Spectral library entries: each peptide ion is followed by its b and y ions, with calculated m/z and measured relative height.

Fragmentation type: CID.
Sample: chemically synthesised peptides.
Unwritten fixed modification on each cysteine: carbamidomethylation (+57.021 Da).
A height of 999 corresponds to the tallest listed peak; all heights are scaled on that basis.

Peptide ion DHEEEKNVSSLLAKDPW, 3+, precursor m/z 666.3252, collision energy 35
205.097 24 y1+
253.093 99 b2+
256.093 4 b4++
302.150 326 y2+
365.200 13 y6++
382.136 50 b3+
384.662 7 b6++
417.177 121 y3+
421.742 4 y7++
441.683 23 b7++
491.217 69 b8++
508.774 12 y9++
511.178 70 b4+
534.733 108 b9++
545.272 210 y4+
558.308 8 y10++
578.249 89 b10++
616.309 797 y5+
634.791 314 b11++
640.221 124 b5+
679.377 13 y12++
691.333 235 b12++
726.852 267 b13++
729.393 596 y6+
743.899 28 y13++
768.316 62 b6+
790.899 150 b14++
808.420 71 y14++
842.477 110 y7+
848.413 999 b15++
872.941 242 y15++
882.359 33 b7+
896.939 203 b16++
929.509 140 y8+
941.471 1 y16++
981.427 55 b8+
1016.541 140 y9+
1068.459 34 b9+
1115.609 14 y10+
1155.491 12 b10+
1229.652 4 y11+
1268.575 16 b11+
1357.747 1 y12+
1381.659 9 b12+
1452.697 6 b13+
1580.792 1 b14+

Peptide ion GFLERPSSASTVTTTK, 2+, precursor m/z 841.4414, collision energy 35
248.160 69 y2+
318.181 9 b3+
349.208 190 y3+
447.224 40 b4+
448.240 7 y9++
450.256 357 y4+
473.243 65 b9++
540.283 51 y11++
549.324 213 y5+
567.283 113 b11++
603.325 504 b5+
616.817 172 b12++
618.333 468 y12++
650.372 160 y6+
667.341 192 b13++
682.854 53 y13++
717.865 133 b14++
737.404 179 y7+
739.396 155 y14++
768.389 75 b15++
787.410 193 b7+
808.441 335 y8+
812.931 119 y15++
874.442 47 b8+
895.473 127 y9+
945.479 290 b9+
982.505 36 y10+
1032.511 174 b10+
1079.558 638 y11+
1133.559 234 b11+
1232.627 999 b12+
1235.659 53 y12+
1333.675 513 b13+
1364.702 22 y13+
1434.722 324 b14+
1477.786 11 y14+
1535.770 292 b15+

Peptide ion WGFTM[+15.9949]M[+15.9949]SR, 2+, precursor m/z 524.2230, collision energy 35
175.119 106 y1+
244.108 402 b2+
262.151 230 y2+
278.615 5 y4++
329.138 9 y5++
391.176 324 b3+
402.673 555 y6++
409.186 292 y3+
431.183 38 y7++
492.224 999 b4+
556.222 387 y4+
639.260 83 b5+
657.269 853 y5+
786.295 52 b6+
804.338 580 y6+
861.359 575 y7+
873.327 18 b7+

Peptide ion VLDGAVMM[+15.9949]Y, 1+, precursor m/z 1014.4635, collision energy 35
328.187 31 b3+
329.117 120 y2+
385.208 19 b4+
456.245 121 b5+
460.157 527 y3+
555.314 415 b6+
559.225 266 y4+
630.263 45 y5+
686.354 460 b7+
687.284 150 y6+
802.311 266 y7+
833.390 999 b8+
915.395 35 y8+

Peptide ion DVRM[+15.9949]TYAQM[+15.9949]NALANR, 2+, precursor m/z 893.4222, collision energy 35
289.162 3 y2+
360.199 9 y3+
371.204 13 b3+
403.203 1 y7++
427.197 1 b7++
473.283 10 y4+
491.227 1 b8++
518.239 3 b4+
544.320 9 y5+
584.282 2 y10++
619.287 3 b5+
657.284 4 b11++
658.363 12 y6+
708.324 3 y12++
713.826 7 b12++
749.345 2 b13++
782.350 13 b6+
786.375 27 y13++
805.398 42 y7+
806.366 12 b14++
835.909 999 y14++
853.387 103 b7+
933.457 8 y8+
981.446 8 b8+
1004.494 16 y9+
1128.481 5 b9+
1167.557 18 y10+
1242.524 5 b10+
1268.605 9 y11+
1313.561 6 b11+
1415.641 13 y12+
1426.645 8 b12+
1497.682 6 b13+
1611.725 11 b14+

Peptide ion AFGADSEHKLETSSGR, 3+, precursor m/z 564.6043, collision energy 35
175.119 6 y1+
219.113 47 b2+
232.140 5 y2+
254.130 1 y5++
276.134 27 b3+
319.172 16 y3+
347.171 14 b4+
375.193 2 y7++
406.204 21 y4+
408.170 3 b8++
439.241 26 y8++
462.198 14 b5+
472.217 32 b9++
507.252 102 y5+
507.770 102 y9++
528.759 57 b10++
549.230 24 b6+
572.291 3 y10++
593.280 66 b11++
615.807 90 y11++
636.295 40 y6+
643.804 11 b12++
673.321 146 y12++
678.273 11 b7+
687.320 9 b13++
708.839 67 y13++
730.836 9 b14++
737.350 999 y14++
749.379 27 y7+
759.347 8 b15++
810.884 34 y15++
815.332 7 b8+
877.474 5 y8+
943.427 6 b9+
1014.533 5 y9+
1056.511 1 b10+

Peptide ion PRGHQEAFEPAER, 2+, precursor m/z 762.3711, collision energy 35
254.161 37 b2+
304.162 17 y2+
448.242 75 b4+
462.228 13 b8++
472.251 999 y4+
474.725 22 y8++
526.749 13 b9++
576.300 81 b5+
601.294 69 y5+
607.283 26 y10++
610.794 69 b11++
675.315 57 b12++
705.343 296 b6+
713.845 133 y12++
748.362 136 y6+
776.380 52 b7+
819.400 247 y7+
923.448 111 b8+
948.442 88 y8+
1052.491 896 b9+
1076.501 99 y9+
1213.560 79 y10+
1220.581 44 b11+
1270.581 249 y11+
1349.623 249 b12+
1426.682 4 y12+

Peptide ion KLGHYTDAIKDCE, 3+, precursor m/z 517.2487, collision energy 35
148.060 50 y1+
150.108 1 b3++
218.637 3 b4++
242.186 15 b2+
276.110 41 y4++
299.208 10 b3+
300.169 35 b5++
308.091 25 y2+
332.652 11 y5++
350.692 97 b6++
368.171 11 y6++
408.206 91 b7++
423.118 20 y3+
425.684 23 y7++
436.267 118 b4+
443.725 154 b8++
476.208 31 y8++
500.267 112 b9++
551.213 195 y4+
557.740 44 y9++
564.314 12 b10++
599.330 85 b5+
621.828 13 b11++
626.269 68 y10++
654.780 42 y11++
664.297 121 y5+
701.843 999 b12++
711.322 270 y12++
735.334 100 y6+
815.405 18 b7+
850.361 113 y7+
886.442 64 b8+
951.409 38 y8+
999.526 14 b9+
1114.472 11 y9+
1127.621 2 b10+

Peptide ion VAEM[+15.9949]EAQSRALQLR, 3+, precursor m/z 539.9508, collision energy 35
171.113 60 b2+
175.119 5 y1+
288.203 6 y2+
300.155 26 b3+
378.746 27 y6++
416.262 32 y3+
422.262 136 y7++
447.191 23 b4+
486.291 94 y8++
509.735 50 b9++
521.809 226 y9++
529.346 29 y4+
576.233 16 b5+
586.331 158 y10++
600.383 41 y5+
601.795 12 b11++
647.271 13 b6+
659.848 398 y11++
665.825 7 b12++
722.367 3 b13++
724.370 999 y12++
759.888 496 y13++
775.329 12 b7+
843.516 8 y7+
862.361 2 b8+
971.574 1 y8+
1018.462 1 b9+
1089.499 1 b10+

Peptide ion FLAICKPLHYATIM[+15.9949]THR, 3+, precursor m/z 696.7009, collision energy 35
261.160 126 b2+
280.634 18 y4++
312.178 19 y2+
332.197 161 b3+
337.176 12 y5++
413.226 8 y3+
423.219 159 y7++
445.281 12 b4+
472.275 6 b8++
504.750 23 y8++
540.805 72 b9++
560.261 146 y4+
573.280 90 y9++
622.336 107 b10++
629.822 76 y10++
657.855 185 b11++
673.345 255 y5+
678.348 800 y11++
708.379 98 b12++
733.407 56 b6+
742.396 55 y12++
764.921 31 b13++
774.393 101 y6+
838.439 25 b14++
845.430 197 y7+
878.953 209 y14++
914.471 999 y15++
957.492 50 b16++
971.013 49 y16++
1008.493 92 y8+
1080.602 72 b9+
1243.666 18 b10+

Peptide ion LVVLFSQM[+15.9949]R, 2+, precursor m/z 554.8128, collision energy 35
175.119 15 y1+
213.160 337 b2+
269.126 1 y4++
312.228 437 b3+
322.154 97 y2+
342.660 21 y5++
399.202 33 y6++
425.312 331 b4+
448.737 629 y7++
450.213 158 y3+
498.271 19 y8++
537.245 601 y4+
572.381 239 b5+
659.413 81 b6+
684.313 999 y5+
787.471 74 b7+
797.397 598 y6+
896.466 619 y7+
934.507 47 b8+
995.534 11 y8+

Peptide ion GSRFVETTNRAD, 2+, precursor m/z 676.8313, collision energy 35
205.082 10 y2+
301.162 112 b3+
339.164 8 y6++
361.183 20 y3+
389.198 10 b7++
448.230 84 b4+
475.226 38 y4+
496.743 28 b9++
526.754 15 y9++
547.299 217 b5+
574.794 999 b10++
576.274 132 y5+
604.805 124 y10++
610.313 481 b11++
648.321 188 y11++
777.389 62 b7+
806.364 276 y7+
878.437 78 b8+
905.432 181 y8+
992.480 86 b9+
1052.501 329 y9+
1148.581 11 b10+